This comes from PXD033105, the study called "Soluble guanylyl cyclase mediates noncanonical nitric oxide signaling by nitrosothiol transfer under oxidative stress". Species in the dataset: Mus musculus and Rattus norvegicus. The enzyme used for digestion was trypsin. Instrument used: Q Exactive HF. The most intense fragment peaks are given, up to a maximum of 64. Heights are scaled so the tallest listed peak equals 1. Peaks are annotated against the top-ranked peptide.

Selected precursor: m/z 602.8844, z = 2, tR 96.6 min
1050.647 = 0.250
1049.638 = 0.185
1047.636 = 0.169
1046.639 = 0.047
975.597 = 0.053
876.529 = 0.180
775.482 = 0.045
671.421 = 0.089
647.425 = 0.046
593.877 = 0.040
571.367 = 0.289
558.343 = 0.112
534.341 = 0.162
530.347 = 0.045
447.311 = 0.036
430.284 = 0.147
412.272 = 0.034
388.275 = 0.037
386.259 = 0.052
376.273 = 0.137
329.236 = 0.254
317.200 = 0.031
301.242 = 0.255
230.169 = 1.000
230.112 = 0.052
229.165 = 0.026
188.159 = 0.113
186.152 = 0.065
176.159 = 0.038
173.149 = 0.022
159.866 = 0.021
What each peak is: cleaved tag at 230.169, a1 at 301.242, b1 at 329.236, y1 at 376.273, b2-H2O at 412.272, b2 at 430.284, y2 at 447.311, a3 at 530.347, y3 at 534.341, b3 at 558.343, prec-H2O^2 at 593.877, y4 at 647.425, b4 at 671.421, y5 at 775.482, y6 at 876.529
Proposed peptide: (+229.16)-VTQLSAK(+229.16) (firm, 99%)
Molecular formula: C48[13C]8H99N11[15N]2O15
Monoisotopic mass: 1203.7593 Da
Share of listed intensity explained: 64%
Cleavages seen: 6 of 6
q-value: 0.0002
Protein match: Thioredoxin reductase 2, mitochondrial (Txnrd2, Q9Z0J5)
Species: Rattus norvegicus
Observed mass: 1203.754 Da